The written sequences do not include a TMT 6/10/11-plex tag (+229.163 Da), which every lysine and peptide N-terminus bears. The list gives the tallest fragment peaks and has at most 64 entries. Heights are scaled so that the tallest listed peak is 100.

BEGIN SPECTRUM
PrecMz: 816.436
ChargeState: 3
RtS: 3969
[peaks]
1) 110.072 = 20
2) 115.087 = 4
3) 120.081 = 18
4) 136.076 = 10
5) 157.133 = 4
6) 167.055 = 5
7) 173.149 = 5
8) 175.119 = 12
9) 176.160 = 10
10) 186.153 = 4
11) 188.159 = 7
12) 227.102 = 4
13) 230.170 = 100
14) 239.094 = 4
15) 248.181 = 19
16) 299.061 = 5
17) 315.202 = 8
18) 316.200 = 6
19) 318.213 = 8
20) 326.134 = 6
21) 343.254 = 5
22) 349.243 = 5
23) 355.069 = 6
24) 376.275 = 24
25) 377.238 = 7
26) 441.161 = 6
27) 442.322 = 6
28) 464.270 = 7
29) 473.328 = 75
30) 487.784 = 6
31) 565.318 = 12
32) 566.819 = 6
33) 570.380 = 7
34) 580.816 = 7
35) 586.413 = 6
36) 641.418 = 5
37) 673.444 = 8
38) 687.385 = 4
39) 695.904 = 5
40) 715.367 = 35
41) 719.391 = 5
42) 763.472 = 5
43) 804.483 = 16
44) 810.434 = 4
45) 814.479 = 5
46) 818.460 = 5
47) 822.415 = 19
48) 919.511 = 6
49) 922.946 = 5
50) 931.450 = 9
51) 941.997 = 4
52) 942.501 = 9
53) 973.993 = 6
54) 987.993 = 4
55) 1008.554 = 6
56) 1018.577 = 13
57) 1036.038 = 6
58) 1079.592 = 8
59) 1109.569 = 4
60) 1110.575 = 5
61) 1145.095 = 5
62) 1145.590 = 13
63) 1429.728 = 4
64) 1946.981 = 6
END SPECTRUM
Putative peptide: FSTPGVRGEGPDVDMSLPK
Reliability: 99%
Competing matches: none
Elemental formula: C102[13C]8H177N25[15N]2O33S
Calculated monoisotopic mass: 2446.2932 Da
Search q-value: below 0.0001
From protein: AHNAK nucleoprotein (AHNAK, A0A3Q2HJF2)
Organism: Equus caballus
Observed mass: 2446.286 Da
Order taken from the database: P4-G5, G8-E9, G10-D12
Fragment assignments: 230.170 [cleaved tag] | 473.328 [y_2] | 715.367 [b_12++] | 376.275 [y_1] | 822.415 [b_14++] | 120.081 [immonium F] | 804.483 [y_5] | 1018.577 [y_7] | 565.318 [b_3] | 931.450 [b_16++] | 673.444 [y_4] | 377.238 [b_1] | 464.270 [b_2] | 580.816 [b_9++] | 1036.038 [y_18++] | 919.511 [y_6] | 487.784 [b_7++] | 586.413 [y_3] | 818.460 [b_6] | 349.243 [a_1] | 719.391 [b_5] | 922.946 [b_16-NH3++] | 987.993 [b_17++] | 810.434 [precursor-H2O+++] | 1429.728 [b_12] | 941.997 [y_16++]

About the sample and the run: Species sampled: Equus caballus. The sample: strain: Warmblood; material: gluteus medius muscle; mixed groups: myofibrillar myopathy and control horses in one TMT10 set; extract: RIPA buffer protein extract, tryptic peptides. The protein sample was treated with trypsin for digestion. Analysis was carried out on Q Exactive HF.